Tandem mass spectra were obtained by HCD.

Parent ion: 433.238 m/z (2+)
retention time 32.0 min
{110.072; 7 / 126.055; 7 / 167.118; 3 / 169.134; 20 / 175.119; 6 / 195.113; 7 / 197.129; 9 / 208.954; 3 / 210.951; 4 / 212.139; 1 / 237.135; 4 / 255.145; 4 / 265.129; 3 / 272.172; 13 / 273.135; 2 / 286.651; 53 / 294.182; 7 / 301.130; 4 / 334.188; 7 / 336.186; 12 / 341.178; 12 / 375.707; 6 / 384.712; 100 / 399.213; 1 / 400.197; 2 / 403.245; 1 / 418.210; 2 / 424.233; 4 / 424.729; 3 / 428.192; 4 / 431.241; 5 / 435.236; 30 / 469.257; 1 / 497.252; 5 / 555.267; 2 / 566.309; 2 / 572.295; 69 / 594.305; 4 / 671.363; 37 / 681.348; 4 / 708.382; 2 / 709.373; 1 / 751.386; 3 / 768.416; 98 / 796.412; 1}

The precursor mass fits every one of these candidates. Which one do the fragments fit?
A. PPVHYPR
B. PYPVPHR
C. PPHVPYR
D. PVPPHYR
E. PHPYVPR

PPVHYPR, option A. b and y ions with a match: 13 for A, 3 for B, 8 for C, 7 for D and 5 for E.

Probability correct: 99%
Annotation: {"y1": 175.119, "y2": 272.172, "y3": 435.236, "y4": 572.295, "y4^2+": 286.651, "y5": 671.363, "y5^2+": 336.186, "y6": 768.416, "y6^2+": 384.712, "b2": 195.113, "b3": 294.182, "b4": 431.241, "b5": 594.305, "y2-NH3": 255.145, "y3-NH3": 418.210, "y4-NH3": 555.267, "y6-NH3": 751.386, "a2": 167.118, "a4": 403.245, "a5": 566.309, "p-H2O^2+": 424.233, "p-NH3^2+": 424.729, "int PV-CO": 169.134, "int PV": 197.129, "int VH": 237.135, "int HY-CO": 273.135, "int HY": 301.130, "int PVH": 334.188, "int VHY": 400.197, "int PVHY": 497.252, "H immonium": 110.072}